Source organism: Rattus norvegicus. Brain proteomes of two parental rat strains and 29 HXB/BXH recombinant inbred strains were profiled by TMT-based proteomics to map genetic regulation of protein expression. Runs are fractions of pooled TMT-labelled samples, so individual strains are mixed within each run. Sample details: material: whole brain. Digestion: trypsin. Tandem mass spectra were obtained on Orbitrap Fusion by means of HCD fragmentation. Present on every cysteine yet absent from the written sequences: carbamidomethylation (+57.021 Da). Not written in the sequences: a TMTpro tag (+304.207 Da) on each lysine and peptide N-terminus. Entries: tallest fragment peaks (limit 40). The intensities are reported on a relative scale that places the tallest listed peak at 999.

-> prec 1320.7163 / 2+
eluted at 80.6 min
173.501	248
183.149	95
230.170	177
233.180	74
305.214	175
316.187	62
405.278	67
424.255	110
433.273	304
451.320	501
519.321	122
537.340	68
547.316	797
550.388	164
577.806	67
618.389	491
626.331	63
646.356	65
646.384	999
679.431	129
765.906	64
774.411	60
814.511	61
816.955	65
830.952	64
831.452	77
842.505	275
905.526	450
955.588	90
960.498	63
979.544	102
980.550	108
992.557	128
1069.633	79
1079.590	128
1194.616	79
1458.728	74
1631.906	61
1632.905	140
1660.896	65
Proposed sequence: QNVPVINITYDSSPEEVK
Conf.: 0.99
Molecular formula: C105[13C]14H192N24[15N]4O38 | Mass error: -4.7 ppm | Intensity explained: 75% | Cleavages seen: 14 of 17 | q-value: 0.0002 | Observed mass: 2639.418 Da | Order taken from the database: P4-V5, T9-Y10, P14-E15
Interpreted peaks:
y(1): 451.320
y(2): 550.388
y(3): 679.431
y(5): 905.526
y(6): 992.557
y(7): 1079.590
y(8): 1194.616
y(10): 1458.728
b(1): 433.273
b(2): 547.316
b(3): 646.384
b(5): 842.505
b(6): 955.588
b(7): 1069.633
a(1): 405.278
a(2): 519.321
a(3): 618.389
a(5): 814.511
int(PVIN): 424.255
int(PVINI): 537.340
intact tag: 305.214